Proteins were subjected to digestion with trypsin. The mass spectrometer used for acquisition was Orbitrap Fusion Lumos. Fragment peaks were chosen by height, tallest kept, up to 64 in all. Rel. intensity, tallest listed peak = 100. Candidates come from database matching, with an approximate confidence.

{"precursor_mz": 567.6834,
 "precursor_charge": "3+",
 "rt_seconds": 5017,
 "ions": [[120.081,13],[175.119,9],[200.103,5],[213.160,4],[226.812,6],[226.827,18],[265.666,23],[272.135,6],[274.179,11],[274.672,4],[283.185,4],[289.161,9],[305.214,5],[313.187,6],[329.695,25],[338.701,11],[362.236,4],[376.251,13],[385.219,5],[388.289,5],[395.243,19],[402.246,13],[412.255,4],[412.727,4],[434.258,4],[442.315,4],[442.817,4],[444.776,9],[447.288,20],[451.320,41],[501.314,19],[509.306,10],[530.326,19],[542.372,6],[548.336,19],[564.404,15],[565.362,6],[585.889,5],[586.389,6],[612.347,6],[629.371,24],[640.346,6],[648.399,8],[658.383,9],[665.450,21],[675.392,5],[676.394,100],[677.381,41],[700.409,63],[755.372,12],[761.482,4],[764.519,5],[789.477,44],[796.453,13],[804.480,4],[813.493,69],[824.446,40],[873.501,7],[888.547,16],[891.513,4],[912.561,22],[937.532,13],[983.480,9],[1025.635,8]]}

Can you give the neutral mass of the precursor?
Subtract 1.00728 from the m/z and multiply the result by 3: 1700.028 Da.

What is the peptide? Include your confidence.
[TMTpro]-AATQLVIAQVLNR - 99%

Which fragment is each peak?
175.12 → y1
200.10 → internal-AQ
213.16 → internal-LV
272.14 → y2-17
289.16 → y2
305.21 → tag ion
313.19 → internal-IAQ
376.25 → b1
385.22 → y3-17
402.25 → y3
412.26 → internal-VIAQ
447.29 → b2
501.31 → y4
530.33 → b3-18
548.34 → b3
612.35 → y5-17
629.37 → y5
648.40 → a4
658.38 → b4-18
676.39 → b4
700.41 → y6
761.48 → a5
789.48 → b5
813.49 → y7
888.55 → b6
912.56 → y8

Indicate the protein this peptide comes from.
Valine--tRNA ligase (valS, Q6MQK8), residues 674 to 686.

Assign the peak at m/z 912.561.
m/z 912.561 = y8; the last 8 residues (VIAQVLNR), charge 1+.

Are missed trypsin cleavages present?
No.

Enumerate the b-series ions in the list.
b1, b2, b3, b4, b5 and b6.